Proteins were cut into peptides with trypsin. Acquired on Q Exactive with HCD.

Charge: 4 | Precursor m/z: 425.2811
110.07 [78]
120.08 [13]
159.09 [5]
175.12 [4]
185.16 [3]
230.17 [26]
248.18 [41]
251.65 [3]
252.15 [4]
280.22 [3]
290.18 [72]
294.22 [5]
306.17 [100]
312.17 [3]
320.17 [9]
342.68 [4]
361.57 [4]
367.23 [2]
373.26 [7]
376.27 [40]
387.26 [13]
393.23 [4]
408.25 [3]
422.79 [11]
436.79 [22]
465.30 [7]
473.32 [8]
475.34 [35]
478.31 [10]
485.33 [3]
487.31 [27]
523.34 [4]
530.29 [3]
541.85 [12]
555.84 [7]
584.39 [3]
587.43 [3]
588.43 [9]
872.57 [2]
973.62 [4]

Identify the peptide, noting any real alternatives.
[TMT6plex]-K[TMT6plex]WVTHLVK[TMT6plex]
Certainty: very high, 99%

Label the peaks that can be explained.
110.07 -> imm H, 159.09 -> imm W, 230.17 -> intact tag, 294.22 -> b1^2+, 376.27 -> y1, 387.26 -> b2^2+, 436.79 -> b3^2+, 475.34 -> y2, 478.31 -> b4-H2O^2+, 487.31 -> b4^2+, 555.84 -> b5^2+, 587.43 -> b1, 588.43 -> y3, 872.57 -> b3, 973.62 -> b4

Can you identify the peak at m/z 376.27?
m/z 376.27 is labelled y1, which refers to the last residue (K), charge 1+.

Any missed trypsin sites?
n = 1; after K1.

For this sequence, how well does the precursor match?
The mass error is -0.5 ppm, as the calculated m/z is 425.2813.